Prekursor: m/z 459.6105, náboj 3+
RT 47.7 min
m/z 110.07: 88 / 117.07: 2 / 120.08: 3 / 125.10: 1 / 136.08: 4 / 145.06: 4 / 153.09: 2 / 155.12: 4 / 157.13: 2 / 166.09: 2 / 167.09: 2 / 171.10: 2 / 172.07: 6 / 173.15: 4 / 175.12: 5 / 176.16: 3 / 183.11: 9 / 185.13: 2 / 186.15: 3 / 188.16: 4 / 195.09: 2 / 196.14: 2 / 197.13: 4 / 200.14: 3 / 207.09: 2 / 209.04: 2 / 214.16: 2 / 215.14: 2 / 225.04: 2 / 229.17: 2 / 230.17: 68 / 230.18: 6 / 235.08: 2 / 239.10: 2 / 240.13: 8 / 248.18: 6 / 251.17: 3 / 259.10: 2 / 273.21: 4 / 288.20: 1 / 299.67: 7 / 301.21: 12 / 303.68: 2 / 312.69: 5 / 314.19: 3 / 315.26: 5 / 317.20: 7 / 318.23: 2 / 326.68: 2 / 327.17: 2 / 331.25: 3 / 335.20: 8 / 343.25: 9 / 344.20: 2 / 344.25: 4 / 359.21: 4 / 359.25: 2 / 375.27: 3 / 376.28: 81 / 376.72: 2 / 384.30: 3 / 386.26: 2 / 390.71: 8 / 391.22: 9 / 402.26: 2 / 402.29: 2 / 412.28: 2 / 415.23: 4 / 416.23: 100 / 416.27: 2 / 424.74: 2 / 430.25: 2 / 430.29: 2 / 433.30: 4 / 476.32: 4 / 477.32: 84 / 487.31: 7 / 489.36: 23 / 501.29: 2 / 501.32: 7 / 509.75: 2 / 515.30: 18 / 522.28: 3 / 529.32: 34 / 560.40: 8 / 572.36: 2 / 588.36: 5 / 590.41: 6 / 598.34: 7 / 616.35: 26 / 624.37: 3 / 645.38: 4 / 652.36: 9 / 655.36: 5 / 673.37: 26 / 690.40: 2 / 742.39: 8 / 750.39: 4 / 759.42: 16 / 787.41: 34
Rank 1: (+229.16)-ADISGNITK(+229.16)
Certainty: 99%
PTMs: a TMT 6/10/11-plex tag on the N-terminus and a TMT 6/10/11-plex tag on K9 | Elemental formula: C54[13C]8H107N13[15N]2O19 | Precursor mass error: +1.4 ppm | Matched intensity: 58% | Bond coverage: 8 of 8 | Protein: Glycolipid transfer protein (GLTP, Q9NZD2) | Taxon: Homo sapiens | Observed mass: 1375.810 Da | Residues the ladder does not order: none
Explained peaks: 117.07 internal SG-CO, 145.06 internal SG, 172.07 internal GN, 197.13 internal IT-H2O, 215.14 internal IT, 230.17 cleaved tag, 259.10 internal SGN, 273.21 a(1), 301.21 b(1), 359.25 y(1)-NH3, 376.28 y(1), 416.23 b(2), 477.32 y(2), 501.32 a(3), 529.32 b(3), 588.36 a(4), 590.41 y(3), 598.34 b(4)-H2O, 616.35 b(4), 645.38 a(5), 655.36 b(5)-H2O, 673.37 b(5), 759.42 a(6), 787.41 b(6)

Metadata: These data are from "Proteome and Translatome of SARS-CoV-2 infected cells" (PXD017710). Sampled organism(s): Homo sapiens. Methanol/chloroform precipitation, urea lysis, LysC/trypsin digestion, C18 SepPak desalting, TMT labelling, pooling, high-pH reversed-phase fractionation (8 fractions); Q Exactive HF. Peptides were generated by digestion with trypsin. Tandem mass spectra were obtained on Q Exactive HF by means of HCD fragmentation.